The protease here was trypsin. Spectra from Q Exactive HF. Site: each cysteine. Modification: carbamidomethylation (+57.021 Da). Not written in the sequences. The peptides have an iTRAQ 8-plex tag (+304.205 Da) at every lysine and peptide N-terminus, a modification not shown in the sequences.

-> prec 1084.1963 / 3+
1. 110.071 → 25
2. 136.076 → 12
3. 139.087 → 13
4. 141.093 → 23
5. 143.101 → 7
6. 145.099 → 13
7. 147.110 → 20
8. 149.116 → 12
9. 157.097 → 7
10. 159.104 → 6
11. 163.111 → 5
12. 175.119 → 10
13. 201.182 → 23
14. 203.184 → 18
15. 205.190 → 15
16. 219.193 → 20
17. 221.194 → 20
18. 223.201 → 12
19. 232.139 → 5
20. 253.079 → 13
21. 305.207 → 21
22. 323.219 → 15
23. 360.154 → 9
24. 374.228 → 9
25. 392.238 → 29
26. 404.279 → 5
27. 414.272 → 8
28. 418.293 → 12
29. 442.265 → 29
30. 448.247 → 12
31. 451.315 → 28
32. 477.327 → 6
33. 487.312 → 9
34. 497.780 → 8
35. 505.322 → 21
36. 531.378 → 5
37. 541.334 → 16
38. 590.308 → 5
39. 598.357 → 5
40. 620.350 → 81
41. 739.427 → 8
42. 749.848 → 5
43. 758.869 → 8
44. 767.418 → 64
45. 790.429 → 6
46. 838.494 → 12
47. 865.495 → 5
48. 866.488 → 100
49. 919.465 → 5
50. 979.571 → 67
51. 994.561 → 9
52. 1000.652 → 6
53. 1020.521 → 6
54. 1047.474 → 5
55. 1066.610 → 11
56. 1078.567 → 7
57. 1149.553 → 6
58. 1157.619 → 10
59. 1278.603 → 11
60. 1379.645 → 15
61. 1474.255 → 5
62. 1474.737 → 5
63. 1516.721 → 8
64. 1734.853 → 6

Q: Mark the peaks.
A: 175.12 (y1), 232.14 (y2), 590.31 (y5), 790.43 (y7), 919.47 (y8), 1020.52 (y9), 1149.55 (y10), 1278.60 (y11), 1379.65 (y12), 1516.72 (y13), 758.87 (y13++), 1047.47 (y18++), 442.27 (b1), 541.33 (b2), 598.36 (b3), 448.25 (b6++), 994.56 (b7), 497.78 (b7++), 1157.62 (b8), 1734.85 (b13), 749.85 (y13-H2O++), 414.27 (a1), 360.15 (int. PFD), 110.07 (H immonium), 136.08 (Y immonium)

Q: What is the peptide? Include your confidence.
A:
1. HVGPEAVYPFDFAHTEETESIMQVGR (near certain, 99%)

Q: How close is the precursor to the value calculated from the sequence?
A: Error -1.1 ppm vs. calculated m/z 1084.1975.

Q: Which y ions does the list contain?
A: y1, y2, y5, y7, y8, y9, y10, y11, y12, y13 and y18.